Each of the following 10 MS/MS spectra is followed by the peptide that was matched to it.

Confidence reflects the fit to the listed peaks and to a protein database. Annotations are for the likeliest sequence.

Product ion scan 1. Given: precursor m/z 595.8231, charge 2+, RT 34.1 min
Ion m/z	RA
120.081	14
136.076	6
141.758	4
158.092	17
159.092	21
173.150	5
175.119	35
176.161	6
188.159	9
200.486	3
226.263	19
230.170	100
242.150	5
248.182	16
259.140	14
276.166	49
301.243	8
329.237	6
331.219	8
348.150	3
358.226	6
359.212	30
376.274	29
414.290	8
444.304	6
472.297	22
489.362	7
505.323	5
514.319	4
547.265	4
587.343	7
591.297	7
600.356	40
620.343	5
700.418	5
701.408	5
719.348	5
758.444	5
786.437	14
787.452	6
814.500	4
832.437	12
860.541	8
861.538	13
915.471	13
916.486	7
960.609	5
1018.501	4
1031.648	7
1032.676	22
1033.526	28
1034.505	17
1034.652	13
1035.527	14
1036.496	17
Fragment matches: 158.092: y1-NH3; 159.092: immonium W; 175.119: y1; 230.170: cleaved tag; 259.140: y2-NH3; 276.166: y2; 331.219: a1; 359.212: b1; 444.304: a2; 472.297: b2; 591.297: y4; 600.356: b3; 719.348: y5; 758.444: a4; 786.437: b4; 832.437: y6; 915.471: b5
Rank 1: (tmt)-EIQWETR (confidence 99%)
Cleavages seen: 6 of 6
Source protein: Oxysterol-binding protein-related protein 9 (OSBPL9, Q96SU4)
Organism: Homo sapiens

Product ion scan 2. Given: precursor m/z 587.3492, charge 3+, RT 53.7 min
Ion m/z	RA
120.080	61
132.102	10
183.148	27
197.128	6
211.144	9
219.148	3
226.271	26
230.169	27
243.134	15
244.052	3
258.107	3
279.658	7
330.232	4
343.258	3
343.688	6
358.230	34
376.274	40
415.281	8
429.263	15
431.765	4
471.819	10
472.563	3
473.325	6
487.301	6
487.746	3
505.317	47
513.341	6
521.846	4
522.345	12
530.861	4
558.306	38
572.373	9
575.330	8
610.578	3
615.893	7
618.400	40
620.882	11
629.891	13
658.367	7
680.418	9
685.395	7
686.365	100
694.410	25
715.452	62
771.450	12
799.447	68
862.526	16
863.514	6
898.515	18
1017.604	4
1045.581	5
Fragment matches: 120.080: immonium F; 183.148: PL-CO internal; 211.144: PL internal; 230.169: cleaved tag; 243.134: LE internal; 258.107: EQ internal; 330.232: a1; 358.230: b1; 376.274: y1; 429.263: b2; 431.765: y5(2+); 487.301: y2-H2O; 505.317: y2; 558.306: b3; 618.400: y3; 658.367: a4; 686.365: b4; 715.452: y4; 771.450: a5; 799.447: b5; 862.526: y5; 898.515: b6; 1045.581: b7
Rank 1: (tmt)-QAEQLVFPLEK(tmt) (confidence 99%)
Cleavages seen: 10 of 10
Source protein: U3 small nucleolar RNA-associated protein 14 homolog A (UTP14A, Q9BVJ6)
Organism: Homo sapiens

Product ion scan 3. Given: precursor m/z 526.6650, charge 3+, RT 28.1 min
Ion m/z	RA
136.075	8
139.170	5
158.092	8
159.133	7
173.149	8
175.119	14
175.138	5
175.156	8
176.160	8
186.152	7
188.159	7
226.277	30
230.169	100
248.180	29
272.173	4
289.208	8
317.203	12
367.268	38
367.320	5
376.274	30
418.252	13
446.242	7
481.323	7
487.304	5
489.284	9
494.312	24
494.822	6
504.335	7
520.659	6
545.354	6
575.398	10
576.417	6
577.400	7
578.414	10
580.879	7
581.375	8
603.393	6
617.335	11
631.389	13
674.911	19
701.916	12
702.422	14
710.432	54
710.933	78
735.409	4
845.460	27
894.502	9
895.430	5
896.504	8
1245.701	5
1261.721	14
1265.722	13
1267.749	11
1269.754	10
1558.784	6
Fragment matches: 230.169: cleaved tag; 289.208: a1; 317.203: b1; 367.268: y2(2+); 376.274: y1; 418.252: b2; 481.323: y4(2+); 489.284: b3; 520.659: precursor-H2O(3+); 545.354: y6(2+); 580.879: y7(2+); 617.335: b5; 631.389: y8(2+); 845.460: b7
Rank 1: (tmt)-STAGALDK(tmt)K(tmt) (confidence 99%)
Cleavages seen: 6 of 8
Source protein: Volume-regulated anion channel subunit LRRC8C (LRRC8C, Q8TDW0)
Organism: Homo sapiens

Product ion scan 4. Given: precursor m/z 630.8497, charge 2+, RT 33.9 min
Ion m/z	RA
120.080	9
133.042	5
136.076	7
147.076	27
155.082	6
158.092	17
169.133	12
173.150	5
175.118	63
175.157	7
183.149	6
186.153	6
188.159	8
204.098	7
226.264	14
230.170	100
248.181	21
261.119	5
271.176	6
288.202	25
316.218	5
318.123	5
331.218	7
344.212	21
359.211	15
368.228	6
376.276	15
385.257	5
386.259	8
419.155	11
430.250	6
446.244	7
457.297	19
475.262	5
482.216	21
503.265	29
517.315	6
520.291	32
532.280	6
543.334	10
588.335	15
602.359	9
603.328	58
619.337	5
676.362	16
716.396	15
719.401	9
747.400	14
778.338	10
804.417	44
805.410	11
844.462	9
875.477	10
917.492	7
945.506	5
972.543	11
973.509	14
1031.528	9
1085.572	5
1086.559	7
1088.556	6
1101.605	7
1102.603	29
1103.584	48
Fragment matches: 158.092: y1-NH3; 175.118: y1; 230.170: cleaved tag; 271.176: y2-NH3; 288.202: y2; 316.218: a1; 344.212: b1; 457.297: b2; 588.335: b3; 716.396: b4; 804.417: y6; 844.462: b5; 917.492: y7; 945.506: a6; 973.509: b6
Rank 1: (tmt)-NLMQQELR (confidence 99%)
Cleavages seen: 7 of 7
Source protein: Microtubule cross-linking factor 1 (MTCL1, Q9Y4B5)
Organism: Homo sapiens

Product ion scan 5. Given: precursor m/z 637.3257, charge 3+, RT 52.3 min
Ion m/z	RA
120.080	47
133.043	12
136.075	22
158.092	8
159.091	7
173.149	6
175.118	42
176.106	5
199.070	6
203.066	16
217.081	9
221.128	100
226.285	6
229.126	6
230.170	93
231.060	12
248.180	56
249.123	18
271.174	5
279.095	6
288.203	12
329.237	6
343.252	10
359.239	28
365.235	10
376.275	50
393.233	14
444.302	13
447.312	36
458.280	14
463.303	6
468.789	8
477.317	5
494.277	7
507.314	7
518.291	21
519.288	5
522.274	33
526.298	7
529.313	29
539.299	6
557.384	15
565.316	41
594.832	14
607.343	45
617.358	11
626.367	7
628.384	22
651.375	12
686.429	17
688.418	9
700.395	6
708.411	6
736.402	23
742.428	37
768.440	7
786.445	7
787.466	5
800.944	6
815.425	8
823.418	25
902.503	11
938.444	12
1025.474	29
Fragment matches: 158.092: y1-NH3; 175.118: y1; 230.170: cleaved tag; 271.174: y2-NH3; 288.203: y2; 343.252: b1; 444.302: b2; 518.291: y4; 557.384: b3; 617.358: y5; 686.429: b4; 700.395: y6-CH4SO; 787.466: b5; 815.425: y7-CH4SO; 902.503: b6
Rank 1: (tmt)-ITLETDEDM(ox)VTEIR (confidence 90%)
Cleavages seen: 10 of 13
Source protein: Splicing factor 3B subunit 3 (SF3B3, Q15393)
Organism: Homo sapiens

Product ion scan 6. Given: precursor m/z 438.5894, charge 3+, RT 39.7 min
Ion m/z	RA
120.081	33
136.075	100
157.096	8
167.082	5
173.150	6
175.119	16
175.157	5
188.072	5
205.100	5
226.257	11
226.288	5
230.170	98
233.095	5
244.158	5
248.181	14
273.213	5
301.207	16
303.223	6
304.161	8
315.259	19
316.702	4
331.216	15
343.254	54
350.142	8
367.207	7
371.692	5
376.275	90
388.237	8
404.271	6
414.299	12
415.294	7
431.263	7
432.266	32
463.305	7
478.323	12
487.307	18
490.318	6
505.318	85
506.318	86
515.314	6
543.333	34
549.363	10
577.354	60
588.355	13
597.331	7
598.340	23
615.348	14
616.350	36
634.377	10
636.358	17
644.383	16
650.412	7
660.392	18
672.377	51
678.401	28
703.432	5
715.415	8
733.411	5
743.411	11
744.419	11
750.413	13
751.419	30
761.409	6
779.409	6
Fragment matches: 136.075: immonium Y; 205.100: TM-CO internal; 230.170: cleaved tag; 233.095: TM internal; 244.158: y2-H2O(2+); 315.259: a1; 343.254: b1; 376.275: y1; 478.323: a2; 487.307: y2-H2O; 505.318: y2; 506.318: b2; 549.363: a3; 577.354: b3; 636.358: y3; 660.392: b4-H2O; 678.401: b4
Rank 1: (tmt)-LYATMEK(tmt) (confidence 99%)
Cleavages seen: 6 of 6

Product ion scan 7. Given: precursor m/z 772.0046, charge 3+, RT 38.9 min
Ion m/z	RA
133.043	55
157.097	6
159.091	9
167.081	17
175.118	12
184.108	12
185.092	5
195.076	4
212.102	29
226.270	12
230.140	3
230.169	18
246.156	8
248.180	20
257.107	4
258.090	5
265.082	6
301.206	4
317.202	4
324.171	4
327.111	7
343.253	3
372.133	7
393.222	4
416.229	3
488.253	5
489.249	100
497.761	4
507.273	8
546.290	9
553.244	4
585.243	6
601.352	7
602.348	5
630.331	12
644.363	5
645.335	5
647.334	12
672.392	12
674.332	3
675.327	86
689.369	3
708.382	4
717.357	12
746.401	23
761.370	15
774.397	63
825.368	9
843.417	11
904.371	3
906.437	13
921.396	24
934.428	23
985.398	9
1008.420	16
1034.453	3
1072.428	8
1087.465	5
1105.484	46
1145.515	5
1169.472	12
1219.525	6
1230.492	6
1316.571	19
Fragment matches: 133.043: immonium C(cam); 157.097: PS-CO internal; 159.091: immonium W; 167.081: PS-H2O internal; 175.118: y1; 184.108: PN-CO internal; 185.092: PS internal; 212.102: PN internal; 230.169: cleaved tag; 246.156: y2; 258.090: C(cam)P internal; 317.202: b1; 372.133: C(cam)PN internal; 393.222: y3; 489.249: b3; 507.273: y4; 553.244: y10-CH4SO(2+); 585.243: y10(2+); 647.334: a4; 675.327: b4; 746.401: a5; 761.370: y7-CH4SO; 774.397: b5; 825.368: y7; 904.371: y15-H2O(2+); 906.437: a6; 921.396: y8-CH4SO; 934.428: b6; 985.398: y8; 1072.428: y9; 1105.484: y10-CH4SO; 1145.515: b8; 1169.472: y10; 1219.525: y11-CH4SO; 1316.571: y12-CH4SO
Rank 1: (tmt)-SGDWVC(cam)PNPSC(cam)GNM(ox)NFAR (confidence 99%)
Cleavages seen: 13 of 17
Source protein: TATA-binding protein-associated factor 2N (TAF15, Q92804)
Organism: Homo sapiens

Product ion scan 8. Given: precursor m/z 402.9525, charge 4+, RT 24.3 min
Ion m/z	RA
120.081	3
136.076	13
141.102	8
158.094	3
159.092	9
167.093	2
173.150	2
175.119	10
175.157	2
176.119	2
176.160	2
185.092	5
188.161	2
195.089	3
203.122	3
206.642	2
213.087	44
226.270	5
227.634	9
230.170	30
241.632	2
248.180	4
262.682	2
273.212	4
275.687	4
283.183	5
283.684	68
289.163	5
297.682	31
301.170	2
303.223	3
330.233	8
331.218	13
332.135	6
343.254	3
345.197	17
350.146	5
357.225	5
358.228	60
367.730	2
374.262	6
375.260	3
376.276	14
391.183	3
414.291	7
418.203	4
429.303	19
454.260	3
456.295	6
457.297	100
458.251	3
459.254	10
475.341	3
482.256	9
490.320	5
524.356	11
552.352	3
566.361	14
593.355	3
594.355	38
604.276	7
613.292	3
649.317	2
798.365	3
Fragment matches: 158.094: y1-NH3; 159.092: immonium W; 175.119: y1; 230.170: cleaved tag; 241.632: b2(2+); 289.163: y2; 345.197: b1; 418.203: y3; 454.260: a2; 482.256: b2; 604.276: y4; 613.292: b3; 798.365: y6
Rank 1: (tmt)-DHMVVGHWENR (confidence 90%)
Cleavages seen: 8 of 10
Source protein: Unhealthy ribosome biogenesis protein 2 homolog (URB2, Q14146)
Organism: Homo sapiens

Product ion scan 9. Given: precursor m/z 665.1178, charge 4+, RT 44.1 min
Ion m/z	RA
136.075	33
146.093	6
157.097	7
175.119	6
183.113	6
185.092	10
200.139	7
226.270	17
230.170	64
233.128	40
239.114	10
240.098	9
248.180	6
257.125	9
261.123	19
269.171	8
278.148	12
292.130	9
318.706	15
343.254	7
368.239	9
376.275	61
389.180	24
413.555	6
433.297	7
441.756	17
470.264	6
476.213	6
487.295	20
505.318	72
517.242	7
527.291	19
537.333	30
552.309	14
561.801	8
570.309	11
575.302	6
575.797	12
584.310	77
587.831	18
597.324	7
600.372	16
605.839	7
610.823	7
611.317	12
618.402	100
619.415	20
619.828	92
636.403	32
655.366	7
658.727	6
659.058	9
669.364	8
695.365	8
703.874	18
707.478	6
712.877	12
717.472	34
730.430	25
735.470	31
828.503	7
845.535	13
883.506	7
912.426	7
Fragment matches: 136.075: immonium Y; 157.097: SP-CO internal; 185.092: SP internal; 230.170: cleaved tag; 233.128: PY-CO internal; 257.125: QQ internal; 261.123: PY internal; 269.171: b3(2+); 292.130: YQ internal; 318.706: b4(2+); 343.254: b1; 368.239: b5(2+); 376.275: y1; 389.180: PYQ internal; 441.756: b6(2+); 470.264: b7(2+); 476.213: SPYQ internal; 487.295: y6(2+); 505.318: y2; 517.242: PYQQ internal; 527.291: b8(2+); 537.333: b3; 575.302: b9-H2O(2+); 575.797: b9-NH3(2+); 584.310: b9(2+); 610.823: b10-H2O(2+); 611.317: b10-NH3(2+); 618.402: y3; 619.828: b10(2+); 636.403: b4; 669.364: b11(2+); 703.874: b12-H2O(2+); 707.478: a5; 712.877: b12(2+); 717.472: y4; 735.470: b5; 828.503: y5-NH3; 845.535: y5
Rank 1: (tmt)-LGHVVM(ox)GNNAVSPYQQVIEK(tmt) (confidence 99%)
Cleavages seen: 17 of 19
Source protein: Eukaryotic translation initiation factor 3 subunit E (EIF3E, P60228)
Organism: Homo sapiens

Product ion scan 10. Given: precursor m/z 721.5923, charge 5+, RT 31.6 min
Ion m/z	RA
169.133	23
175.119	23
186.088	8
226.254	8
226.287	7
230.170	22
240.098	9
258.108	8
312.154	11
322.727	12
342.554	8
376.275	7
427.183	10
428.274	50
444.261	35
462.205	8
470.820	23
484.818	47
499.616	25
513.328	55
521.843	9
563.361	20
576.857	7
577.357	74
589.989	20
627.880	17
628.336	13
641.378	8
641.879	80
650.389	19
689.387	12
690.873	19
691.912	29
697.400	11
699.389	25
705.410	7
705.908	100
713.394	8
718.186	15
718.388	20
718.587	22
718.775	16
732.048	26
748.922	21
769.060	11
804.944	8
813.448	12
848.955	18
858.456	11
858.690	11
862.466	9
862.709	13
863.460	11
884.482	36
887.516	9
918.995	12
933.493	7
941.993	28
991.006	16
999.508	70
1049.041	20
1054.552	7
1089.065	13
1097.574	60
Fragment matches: 175.119: y1; 186.088: GQ internal; 230.170: cleaved tag; 240.098: QE-H2O internal; 258.108: QE internal; 312.154: PVD internal; 322.727: b2(2+); 427.183: PVDD internal; 428.274: b4(2+); 444.261: y5(2+); 484.818: b5(2+); 499.616: y10(3+); 513.328: b6(2+); 577.357: b7(2+); 589.989: y13(3+); 628.336: y14(3+); 641.879: b8(2+); 690.873: y9-NH3(2+); 697.400: b9-NH3(2+); 699.389: y9(2+); 705.908: b9(2+); 718.186: precursor-NH3(5+); 718.388: precursor-NH3(5+)+i; 718.587: precursor-NH3(5+)+2i; 732.048: y17(3+); 748.922: y10(2+); 813.448: y11(2+); 848.955: y12(2+); 863.460: b20(3+); 884.482: y13(2+); 887.516: y5; 918.995: b13(2+); 941.993: y14(2+); 999.508: y15(2+); 1049.041: y16(2+); 1054.552: b16(2+); 1097.574: y17(2+)
Rank 1: (tmt)-GK(tmt)PNIGQEQPVDDAAEVPQREPEK(tmt)ER (confidence 99%)
Cleavages seen: 18 of 25
Source protein: Protein OS-9 (OS9, Q13438)
Organism: Homo sapiens

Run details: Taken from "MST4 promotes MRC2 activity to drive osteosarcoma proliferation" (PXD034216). The material is from Homo sapiens. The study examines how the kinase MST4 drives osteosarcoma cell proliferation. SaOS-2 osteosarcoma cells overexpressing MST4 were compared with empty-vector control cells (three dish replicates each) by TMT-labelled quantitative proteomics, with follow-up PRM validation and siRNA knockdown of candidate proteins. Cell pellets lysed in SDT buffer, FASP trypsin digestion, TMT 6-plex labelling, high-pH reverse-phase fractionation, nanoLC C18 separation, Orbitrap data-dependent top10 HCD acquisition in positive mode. Sample details: strain: SaOS-2; material: osteosarcoma cells; tmt mix: MST4 overexpression and empty vector control, three replicates each. Cleavage enzyme: trypsin. Precursors were fragmented using HCD; instrument: Orbitrap Fusion.